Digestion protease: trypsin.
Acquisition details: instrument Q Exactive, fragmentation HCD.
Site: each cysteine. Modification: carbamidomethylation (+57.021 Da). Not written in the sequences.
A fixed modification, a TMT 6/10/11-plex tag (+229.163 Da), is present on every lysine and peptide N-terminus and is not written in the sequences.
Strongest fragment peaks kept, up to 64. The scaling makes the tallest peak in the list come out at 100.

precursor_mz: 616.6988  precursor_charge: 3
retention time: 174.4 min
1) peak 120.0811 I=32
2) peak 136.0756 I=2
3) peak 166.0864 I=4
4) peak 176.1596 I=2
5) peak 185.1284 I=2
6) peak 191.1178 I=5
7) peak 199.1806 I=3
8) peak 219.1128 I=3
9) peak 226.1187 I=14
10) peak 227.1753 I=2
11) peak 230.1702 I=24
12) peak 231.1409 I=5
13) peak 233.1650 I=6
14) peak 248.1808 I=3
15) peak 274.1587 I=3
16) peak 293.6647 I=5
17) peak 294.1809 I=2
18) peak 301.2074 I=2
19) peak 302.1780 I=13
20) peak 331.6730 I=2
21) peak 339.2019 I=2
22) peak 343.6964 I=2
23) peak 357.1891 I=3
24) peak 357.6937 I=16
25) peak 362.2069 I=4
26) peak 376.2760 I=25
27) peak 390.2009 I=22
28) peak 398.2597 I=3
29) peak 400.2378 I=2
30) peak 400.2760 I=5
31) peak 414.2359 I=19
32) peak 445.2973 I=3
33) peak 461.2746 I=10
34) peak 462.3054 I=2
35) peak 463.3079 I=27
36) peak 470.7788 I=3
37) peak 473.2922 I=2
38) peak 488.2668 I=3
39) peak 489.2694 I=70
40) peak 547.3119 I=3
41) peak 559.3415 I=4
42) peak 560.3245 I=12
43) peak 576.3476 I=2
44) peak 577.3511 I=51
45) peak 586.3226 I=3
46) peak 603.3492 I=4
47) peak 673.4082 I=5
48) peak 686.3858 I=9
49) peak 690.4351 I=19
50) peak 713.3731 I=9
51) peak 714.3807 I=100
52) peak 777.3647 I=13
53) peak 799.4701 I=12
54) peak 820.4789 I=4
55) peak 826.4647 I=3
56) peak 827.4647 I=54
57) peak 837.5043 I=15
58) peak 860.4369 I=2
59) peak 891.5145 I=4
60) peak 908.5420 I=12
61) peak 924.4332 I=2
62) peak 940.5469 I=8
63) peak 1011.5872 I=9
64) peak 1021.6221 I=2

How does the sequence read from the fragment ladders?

Converting the precursor at m/z 616.6988 (3+) to neutral mass gives 1847.075 Da.

y ions, from the C-terminus, starting at water plus a proton (19.018):
y1 376.2760: +357.2582 = K(+229.16)
y2 463.3079: +87.0319 = S
y3 577.3511: +114.0432 = N
y4 690.4351: +113.0840 = L/I
y5 837.5043: +147.0692 = F
y6 908.5420: +71.0377 = A
y7 1021.6221: +113.0801 = L/I
Beyond the last y ion, up to the whole peptide (MH+): 826.46 = a gap, left open

From a start of one proton (1.007), the b ions read from the N-terminal end:
b1 390.2009: +389.1936 = C(+57.02) with the terminal +229.16
b2 489.2694: +99.0685 = V
b3 586.3226: +97.0532 = P
b4 714.3807: +128.0581 = Q
b5 827.4647: +113.0840 = L/I
b6 940.5469: +113.0822 = L/I
b7 1011.5872: +71.0403 = A

The match is CVPQIIAFLNSK (calculated mass 1847.074 Da). The masses do not tell L from I, so that choice is not read from the ladders.

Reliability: 0.99
Ion assignments: y1+ (376.2760), y2+ (463.3079), y3+ (577.3511), y4+ (690.4351), y5+ (837.5043), y6+ (908.5420), y7+ (1021.6221), b1+ (390.2009), b2+ (489.2694), b3+ (586.3226), b4+ (714.3807), b5+ (827.4647), b6+ (940.5469), b7+ (1011.5872), y2-H2O+ (445.2973), y3-H2O+ (559.3415), y3-NH3+ (560.3245), y4-NH3+ (673.4082), y5-NH3+ (820.4789), y6-NH3+ (891.5145), a1+ (362.2069), a2+ (461.2746), a4+ (686.3858), a5+ (799.4701), int. IA (185.1284), int. AF-CO (191.1178), int. II-CO (199.1806), int. AF (219.1128), int. PQ (226.1187), int. II (227.1753), int. PQI (339.2019), F immonium (120.0811), tag ion (230.1702)